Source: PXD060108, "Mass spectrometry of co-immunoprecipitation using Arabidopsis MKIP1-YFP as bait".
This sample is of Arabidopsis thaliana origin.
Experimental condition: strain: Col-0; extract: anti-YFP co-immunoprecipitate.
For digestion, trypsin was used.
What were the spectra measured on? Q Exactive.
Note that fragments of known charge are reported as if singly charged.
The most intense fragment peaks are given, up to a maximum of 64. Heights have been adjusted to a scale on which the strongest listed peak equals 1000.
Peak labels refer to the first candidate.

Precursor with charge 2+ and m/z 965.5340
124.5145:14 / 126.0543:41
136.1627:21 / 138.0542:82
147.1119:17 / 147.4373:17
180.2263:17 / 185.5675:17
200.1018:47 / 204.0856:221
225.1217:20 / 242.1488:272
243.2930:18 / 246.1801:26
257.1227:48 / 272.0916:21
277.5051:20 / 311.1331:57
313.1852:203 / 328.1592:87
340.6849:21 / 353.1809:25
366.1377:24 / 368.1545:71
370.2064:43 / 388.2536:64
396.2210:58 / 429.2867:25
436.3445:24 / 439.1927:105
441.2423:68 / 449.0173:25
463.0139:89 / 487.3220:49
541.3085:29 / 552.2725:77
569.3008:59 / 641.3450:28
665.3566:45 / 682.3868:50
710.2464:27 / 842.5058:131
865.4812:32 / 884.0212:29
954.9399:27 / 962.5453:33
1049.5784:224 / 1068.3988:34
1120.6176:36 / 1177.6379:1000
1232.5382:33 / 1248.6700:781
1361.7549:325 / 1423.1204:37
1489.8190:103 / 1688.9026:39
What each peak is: 147.1119 -> y1 +K, 246.1801 -> y2 +V, 388.2536 -> y4 +AA, 487.3220 -> y5 +V, 962.5453 -> y10, 1049.5784 -> y11 +S, 1120.6176 -> y12 +A, 1177.6379 -> y13 +G, 1248.6700 -> y14 +A, 1361.7549 -> y15 +L, 1489.8190 -> y17 +GA, 1688.9026 -> y19 +AQ, 242.1488 -> b2 +LQ, 313.1852 -> b3 +A, 441.2423 -> b4 +Q, 569.3008 -> b6 +GA, 682.3868 -> b7 +L, 225.1217 -> b2-NH3, 552.2725 -> b6-NH3, 665.3566 -> b7-NH3, 541.3085 -> a6, 200.1018 -> int. QA, 257.1227 -> int. AQG, 328.1592 -> int. QAQ, 370.2064 -> int. QGAL
Possible peptides:
* LQAQGALAGASTTSSVVAAVK, 0.99
Formula: C82H144N24O29
Residues the ladder does not order: L1-Q2, G5-A6, T12-V16